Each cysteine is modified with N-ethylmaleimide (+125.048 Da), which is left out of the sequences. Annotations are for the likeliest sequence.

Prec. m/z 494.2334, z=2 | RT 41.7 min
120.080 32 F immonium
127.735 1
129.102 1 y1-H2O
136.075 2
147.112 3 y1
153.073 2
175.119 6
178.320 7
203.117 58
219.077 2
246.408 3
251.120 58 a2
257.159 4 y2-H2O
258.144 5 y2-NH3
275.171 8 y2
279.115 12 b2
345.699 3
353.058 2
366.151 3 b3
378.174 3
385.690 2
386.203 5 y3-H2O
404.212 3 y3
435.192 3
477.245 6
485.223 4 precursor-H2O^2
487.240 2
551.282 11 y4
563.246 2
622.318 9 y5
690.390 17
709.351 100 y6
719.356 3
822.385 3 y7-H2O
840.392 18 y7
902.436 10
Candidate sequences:
1) FMSAFEQK - 99%
Theoretical neutral mass: 986.4532 Da; Precursor error: -0.9 ppm; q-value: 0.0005

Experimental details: The study covers Yarrowia lipolytica and Rhodotorula toruloides. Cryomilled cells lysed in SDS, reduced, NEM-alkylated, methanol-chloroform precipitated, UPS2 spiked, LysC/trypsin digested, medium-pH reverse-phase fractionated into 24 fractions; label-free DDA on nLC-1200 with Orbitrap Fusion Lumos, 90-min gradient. Sample details: strain: IFO0880; material: cells; method: label-free data-dependent acquisition, Orbitrap Fusion Lumos. Digest: trypsin. Fragmentation = HCD.